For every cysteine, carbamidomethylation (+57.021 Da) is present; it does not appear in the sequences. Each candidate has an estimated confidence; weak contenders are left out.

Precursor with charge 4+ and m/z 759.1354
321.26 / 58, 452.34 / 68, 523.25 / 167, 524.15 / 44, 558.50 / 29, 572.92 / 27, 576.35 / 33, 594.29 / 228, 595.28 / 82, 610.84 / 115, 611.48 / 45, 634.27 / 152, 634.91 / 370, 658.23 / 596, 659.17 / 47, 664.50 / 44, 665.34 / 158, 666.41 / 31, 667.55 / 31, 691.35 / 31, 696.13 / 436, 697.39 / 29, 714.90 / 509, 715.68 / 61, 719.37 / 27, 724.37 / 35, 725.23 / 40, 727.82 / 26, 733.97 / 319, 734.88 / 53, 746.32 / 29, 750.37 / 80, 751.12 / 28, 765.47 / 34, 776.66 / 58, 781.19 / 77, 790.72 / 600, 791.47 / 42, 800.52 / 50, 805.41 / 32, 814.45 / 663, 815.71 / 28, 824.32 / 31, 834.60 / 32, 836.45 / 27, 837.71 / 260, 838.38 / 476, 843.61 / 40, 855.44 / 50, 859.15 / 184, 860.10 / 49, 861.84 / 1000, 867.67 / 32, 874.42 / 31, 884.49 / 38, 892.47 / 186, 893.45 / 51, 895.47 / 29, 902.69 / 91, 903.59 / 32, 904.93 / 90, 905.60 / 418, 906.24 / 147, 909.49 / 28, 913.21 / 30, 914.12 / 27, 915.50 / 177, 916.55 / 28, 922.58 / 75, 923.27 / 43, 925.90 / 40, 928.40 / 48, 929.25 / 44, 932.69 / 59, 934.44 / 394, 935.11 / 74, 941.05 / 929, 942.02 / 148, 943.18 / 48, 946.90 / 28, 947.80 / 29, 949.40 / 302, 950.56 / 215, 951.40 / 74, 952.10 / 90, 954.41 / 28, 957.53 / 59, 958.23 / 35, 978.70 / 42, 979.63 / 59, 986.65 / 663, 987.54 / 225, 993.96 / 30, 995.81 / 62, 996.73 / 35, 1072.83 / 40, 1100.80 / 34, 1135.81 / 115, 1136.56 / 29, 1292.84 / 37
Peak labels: 321.26 (y3) | 523.25 (y5) | 594.29 (y6) | 665.34 (y7) | 892.47 (y10) | 949.40 (y11) | 859.15 (b16^2) | 915.50 (b17^2) | 610.84 (b17^3) | 634.27 (b18^3) | 986.65 (b19^2) | 658.23 (b19^3) | 714.90 (b21^3) | 733.97 (b22^3) | 1135.81 (b23^2) | 790.72 (b24^3) | 814.45 (b25^3) | 837.71 (b26^3) | 861.84 (b27^3) | 934.44 (b29^3) | 874.42 (y10-H2O) | 524.15 (y5 isotope) | 595.28 (y6 isotope) | 666.41 (y7 isotope) | 893.45 (y10 isotope) | 950.56 (y11 isotope)
Proposed peptide: IHDTCGVNNLHGMPGILAAIGGAVAAAMSSK - confident
Chemical formula: C128H213N39O40S3
Theoretical neutral mass: 3032.4994 Da
Precursor error: +4.3 ppm
Bonds covered: 14 of 30
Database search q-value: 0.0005
Precursor neutral mass: 3032.512 Da
Order taken from the database: I1-I16, S30-K31

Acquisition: Species sampled: Magallana gigas. The sample: material: gill mitochondria; extract: phosphoprotein-enriched mitochondrial proteins. The sample was digested using trypsin. Expect fragment mass errors of up to 0.5 m/z.